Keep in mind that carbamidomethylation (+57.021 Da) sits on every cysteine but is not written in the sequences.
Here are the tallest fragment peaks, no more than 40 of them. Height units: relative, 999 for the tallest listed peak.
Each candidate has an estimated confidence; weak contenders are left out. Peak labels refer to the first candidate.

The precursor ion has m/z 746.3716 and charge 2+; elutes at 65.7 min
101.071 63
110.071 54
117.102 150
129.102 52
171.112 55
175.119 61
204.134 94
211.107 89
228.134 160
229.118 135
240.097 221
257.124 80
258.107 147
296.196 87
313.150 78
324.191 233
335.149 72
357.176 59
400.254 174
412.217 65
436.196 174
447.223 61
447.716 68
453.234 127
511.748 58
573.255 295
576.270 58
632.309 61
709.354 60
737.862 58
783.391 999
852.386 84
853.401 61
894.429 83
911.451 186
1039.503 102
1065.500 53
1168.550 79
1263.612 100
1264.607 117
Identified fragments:
y6: 783.391
y4: 573.255
b3: 324.191
int EQ-18: 240.097
y7: 911.451
y3: 436.196
int EQ: 258.107
int VE: 229.118
b4: 453.234
y8: 1039.503
int VE-18: 211.107
a3: 296.196
y7-17: 894.429
int QQ: 257.124
y9: 1168.550
y2: 335.149
y7-17^2+: 447.716
immonium Q: 101.071
y7-18^2+: 447.223
y1: 175.119
b6: 709.354
int VEQ: 357.176
prec-17^2+: 737.862
y9-17^2+: 576.270
y8-17^2+: 511.748
immonium H: 110.071
Proposed sequence: [Gln->pyro-Glu]-QLVEQQPIHTCR 98%
PTMs: cyclisation to pyroglutamate on the N-terminus
Theoretical neutral mass: 1490.7300 Da
Intensity explained: 74%
Cleavages seen: 8 of 11
Protein: Radial spoke head protein 6 homolog A (RSPH6A, Q9H0K4)
Residues: 332-343
Order taken from the database: Q1-V3, P7-I8

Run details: Taxon: Homo sapiens. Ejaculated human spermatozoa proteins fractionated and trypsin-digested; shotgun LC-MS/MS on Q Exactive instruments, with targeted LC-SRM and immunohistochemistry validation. Sample conditions: material: ejaculated spermatozoa. Proteolysis was carried out with trypsin. Fragmented using HCD.